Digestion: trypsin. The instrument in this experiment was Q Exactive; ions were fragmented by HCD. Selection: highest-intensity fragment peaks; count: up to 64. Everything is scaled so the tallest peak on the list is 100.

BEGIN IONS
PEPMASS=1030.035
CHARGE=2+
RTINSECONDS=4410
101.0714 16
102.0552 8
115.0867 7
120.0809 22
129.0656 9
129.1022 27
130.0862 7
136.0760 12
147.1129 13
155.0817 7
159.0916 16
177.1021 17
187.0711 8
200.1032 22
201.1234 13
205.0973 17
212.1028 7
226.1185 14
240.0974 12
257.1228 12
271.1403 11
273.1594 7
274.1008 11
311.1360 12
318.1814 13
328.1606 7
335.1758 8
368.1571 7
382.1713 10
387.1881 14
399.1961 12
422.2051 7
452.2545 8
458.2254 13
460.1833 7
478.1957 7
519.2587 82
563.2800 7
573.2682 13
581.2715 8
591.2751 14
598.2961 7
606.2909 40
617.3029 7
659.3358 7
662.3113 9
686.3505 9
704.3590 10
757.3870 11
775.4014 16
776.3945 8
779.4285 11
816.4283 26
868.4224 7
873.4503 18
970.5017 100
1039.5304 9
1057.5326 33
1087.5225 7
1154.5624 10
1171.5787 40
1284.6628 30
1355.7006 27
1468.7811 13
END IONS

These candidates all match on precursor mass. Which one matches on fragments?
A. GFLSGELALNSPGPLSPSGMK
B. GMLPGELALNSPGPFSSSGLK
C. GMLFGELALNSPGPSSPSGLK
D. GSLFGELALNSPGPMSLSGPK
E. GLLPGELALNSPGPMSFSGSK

Answer: A

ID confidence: 0.99
Marked peaks:
y10	970.5017
y5	519.2587
y12	1171.5787
y6	606.2909
y11	1057.5326
y13	1284.6628
y14	1355.7006
y1-18	129.1022
y8	816.4283
imm. F	120.0809
y9	873.4503
b2	205.0973
a2	177.1021
b8	775.4014
int LSGE	387.1881
b6	591.2751
b3	318.1814
y1	147.1129
int LS	201.1234
y15	1468.7811
b6-18	573.2682
int SGE	274.1008
b8-18	757.3870
b7	704.3590
b7-18	686.3505
y11-18	1039.5304
y3	335.1758
imm. E	102.0552
int GE	187.0711
y4	422.2051
int PG	155.0817
a6	563.2800
y1-17	130.0862